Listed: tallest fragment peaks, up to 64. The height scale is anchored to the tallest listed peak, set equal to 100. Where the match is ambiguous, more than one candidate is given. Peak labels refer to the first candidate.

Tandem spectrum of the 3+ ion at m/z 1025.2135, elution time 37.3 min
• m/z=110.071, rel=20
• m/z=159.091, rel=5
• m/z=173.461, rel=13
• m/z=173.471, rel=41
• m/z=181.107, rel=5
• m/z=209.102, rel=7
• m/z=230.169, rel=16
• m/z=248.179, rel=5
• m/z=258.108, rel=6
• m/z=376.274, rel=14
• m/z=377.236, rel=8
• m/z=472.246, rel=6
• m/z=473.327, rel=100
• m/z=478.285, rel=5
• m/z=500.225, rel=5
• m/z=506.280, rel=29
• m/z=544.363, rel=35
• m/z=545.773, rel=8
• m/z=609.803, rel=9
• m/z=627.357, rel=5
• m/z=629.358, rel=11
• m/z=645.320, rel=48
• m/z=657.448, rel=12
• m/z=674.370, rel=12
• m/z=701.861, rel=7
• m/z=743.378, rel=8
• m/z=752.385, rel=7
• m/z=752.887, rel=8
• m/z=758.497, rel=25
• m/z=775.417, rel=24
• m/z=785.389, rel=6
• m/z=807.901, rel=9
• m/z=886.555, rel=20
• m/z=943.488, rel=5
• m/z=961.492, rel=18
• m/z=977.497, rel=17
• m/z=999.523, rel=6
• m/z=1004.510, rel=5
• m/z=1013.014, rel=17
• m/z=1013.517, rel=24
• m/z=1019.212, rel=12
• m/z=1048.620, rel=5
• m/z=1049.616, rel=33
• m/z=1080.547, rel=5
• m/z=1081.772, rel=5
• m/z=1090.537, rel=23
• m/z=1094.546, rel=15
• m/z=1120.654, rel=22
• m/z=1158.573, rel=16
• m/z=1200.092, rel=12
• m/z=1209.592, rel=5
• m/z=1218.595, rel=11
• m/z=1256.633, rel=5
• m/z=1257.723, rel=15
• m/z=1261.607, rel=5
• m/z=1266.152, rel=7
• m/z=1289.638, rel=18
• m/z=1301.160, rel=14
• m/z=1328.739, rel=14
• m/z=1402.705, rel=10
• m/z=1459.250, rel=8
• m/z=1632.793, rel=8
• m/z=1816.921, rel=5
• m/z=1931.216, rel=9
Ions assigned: 376.274 y1 +K[TMT6plex]; 473.327 y2 +P; 544.363 y3 +A; 657.448 y4 +L; 758.497 y5 +T; 886.555 y6 +Q; 1049.616 y7 +Y; 1120.654 y8 +A; 629.358 y9^2 +H; 1328.739 y10 +A; 377.236 b1 +[TMT6plex]-F; 506.280 b2 +E; 674.370 b4 +PA; 775.417 b5 +T; 961.492 b6 +W; 1090.537 b7 +E; 1218.595 b8 +Q; 1289.638 b9 +A; 1402.705 b10 +L; 1632.793 b12 +TE; 1816.921 b14 +IA; 977.497 b15^2 +H; 1013.014 b16^2 +A; 1094.546 b17^2 +Y; 1158.573 b18^2 +Q; 1301.160 b21^2 +TLA; 943.488 b6-18; 1004.510 b16-17^2; 1200.092 b19-18^2; 1256.633 b20-18^2; 478.285 a2; 1019.212 p-18^3; 181.107 int(AH-28); 209.102 int(AH); 258.108 int(EQ); 500.225 int(HAYQ); 110.071 Imm-H; 159.091 Imm-W; 230.169 whole tag; 1013.517 b16^2 iso1
Candidates, best first:
#1 [TMT6plex]-FEPATWEQALTEIAHAYQTLAPK[TMT6plex] (0.99)
Mods: a TMT 6/10/11-plex tag on the N-terminus and a TMT 6/10/11-plex tag on K23
Matched intensity: 73%
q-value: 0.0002
Protein: NADH-ubiquinone oxidoreductase 78 kDa subunit, mitochondrial (CTHT_0005960, G0RYA1)
Measured neutral mass: 3072.619 Da

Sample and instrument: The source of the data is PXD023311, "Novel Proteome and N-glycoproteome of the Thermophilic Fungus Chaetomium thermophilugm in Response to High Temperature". The sample was taken from Thermochaetoides thermophila. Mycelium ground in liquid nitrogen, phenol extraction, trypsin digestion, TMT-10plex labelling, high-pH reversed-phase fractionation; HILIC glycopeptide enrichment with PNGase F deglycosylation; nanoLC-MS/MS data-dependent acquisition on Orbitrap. Experimental condition: strain: CGMCC 3.17990; material: mycelium; medium: CCM medium; time: 3 days growth; temperature: 30, 50 and 55 °C mixed in one TMT set; fraction: 10. The protease used was trypsin. Setup: Q Exactive Plus, HCD.